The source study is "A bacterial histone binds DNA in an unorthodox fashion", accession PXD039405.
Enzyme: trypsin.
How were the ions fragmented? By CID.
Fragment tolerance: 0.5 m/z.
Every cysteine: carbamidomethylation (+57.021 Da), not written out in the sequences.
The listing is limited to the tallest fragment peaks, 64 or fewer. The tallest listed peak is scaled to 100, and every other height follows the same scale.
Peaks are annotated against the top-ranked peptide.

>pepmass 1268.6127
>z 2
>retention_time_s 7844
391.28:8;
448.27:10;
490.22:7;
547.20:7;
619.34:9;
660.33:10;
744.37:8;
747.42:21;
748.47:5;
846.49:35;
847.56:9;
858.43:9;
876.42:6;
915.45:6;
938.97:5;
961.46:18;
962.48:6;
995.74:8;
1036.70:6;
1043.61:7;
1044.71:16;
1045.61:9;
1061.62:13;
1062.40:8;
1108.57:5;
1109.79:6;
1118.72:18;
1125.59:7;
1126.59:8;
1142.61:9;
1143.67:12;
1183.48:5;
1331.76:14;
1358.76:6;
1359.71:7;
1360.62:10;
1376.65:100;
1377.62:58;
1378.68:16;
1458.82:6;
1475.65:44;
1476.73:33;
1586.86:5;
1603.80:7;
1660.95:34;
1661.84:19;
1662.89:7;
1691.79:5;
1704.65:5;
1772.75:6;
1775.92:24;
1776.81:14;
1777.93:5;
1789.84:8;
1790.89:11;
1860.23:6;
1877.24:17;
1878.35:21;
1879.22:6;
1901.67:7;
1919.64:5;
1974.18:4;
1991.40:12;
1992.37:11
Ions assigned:
391.28  y3
448.27  b3
490.22  y4
547.20  b4
619.34  y5
660.33  b5
744.37  b6-NH3
747.42  y6
748.47  y6 M+1
846.49  y7
847.56  y7 M+1
858.43  b7-H2O
876.42  b7
915.45  b8-H2O
938.97  y17 2+
961.46  y8
962.48  y8 M+1
995.74  y18 2+
1043.61  b9-H2O
1044.71  b9-NH3
1045.61  b9-NH3 M+1
1061.62  b9
1108.57  y9
1109.79  y20-H2O 2+
1118.72  y20 2+
1142.61  b10-H2O
1143.67  b10-NH3
1331.76  b12
1358.76  y12-H2O
1359.71  y12-NH3
1376.65  y12
1377.62  y12 M+1
1458.82  y13-NH3
1475.65  y13
1476.73  y13 M+1
1586.86  y14-NH3
1603.80  y14
1660.95  y15
1661.84  y15 M+1
1772.75  b16-NH3
1775.92  y16
1776.81  y16 M+1
1789.84  b16
Match: NWFVLTDGQVNGPFDVQEVESR
Confidence: 99%
Modifications: none; Calculated monoisotopic mass: 2535.2030 Da; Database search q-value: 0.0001; Protein: PilZ domain-containing protein (B9G79_09115, A0A1Z3N8B6); Position in protein: 5-26; Protein's organism: Bdellovibrio bacteriovorus; Neutral mass: 2535.211 Da